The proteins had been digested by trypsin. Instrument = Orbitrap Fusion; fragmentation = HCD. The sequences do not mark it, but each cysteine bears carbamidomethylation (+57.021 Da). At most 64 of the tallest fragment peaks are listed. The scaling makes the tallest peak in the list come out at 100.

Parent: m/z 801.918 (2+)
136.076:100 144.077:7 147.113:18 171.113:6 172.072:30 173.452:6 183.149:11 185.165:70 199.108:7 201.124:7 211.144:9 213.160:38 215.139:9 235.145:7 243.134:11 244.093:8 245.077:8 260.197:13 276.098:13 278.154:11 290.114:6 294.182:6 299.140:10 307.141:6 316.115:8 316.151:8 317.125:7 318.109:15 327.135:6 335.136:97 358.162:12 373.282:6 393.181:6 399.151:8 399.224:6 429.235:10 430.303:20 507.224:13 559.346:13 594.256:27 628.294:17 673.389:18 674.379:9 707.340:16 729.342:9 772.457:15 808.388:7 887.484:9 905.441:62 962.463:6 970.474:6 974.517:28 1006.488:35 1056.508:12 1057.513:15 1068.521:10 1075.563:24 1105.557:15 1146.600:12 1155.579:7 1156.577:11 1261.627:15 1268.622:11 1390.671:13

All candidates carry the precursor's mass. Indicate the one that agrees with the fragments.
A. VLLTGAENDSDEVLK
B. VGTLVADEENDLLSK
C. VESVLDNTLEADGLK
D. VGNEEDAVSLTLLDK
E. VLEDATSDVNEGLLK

The answer is VLEDATSDVNEGLLK, option E.

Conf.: very high, 99%
Assigned peaks: 147.11 = y1, 260.20 = y2, 373.28 = y3, 430.30 = y4, 559.35 = y5, 673.39 = y6, 772.46 = y7, 887.48 = y8, 974.52 = y9, 1075.56 = y10, 1146.60 = y11, 1261.63 = y12, 1390.67 = y13, 213.16 = b2, 185.17 = a2, 316.12 = EDA internal, 358.16 = LED internal
Apparently also in the isolation window: NGYYVTPTLSNDMK, charge 2, m/z 801.88; its peaks: 172.07 = b2, 278.15 = y2, 335.14 = b3, 393.18 = y3, 507.22 = y4, 594.26 = y5, 707.34 = y6, 808.39 = y7, 905.44 = y8, 1006.49 = y9, 1105.56 = y10, 1268.62 = y11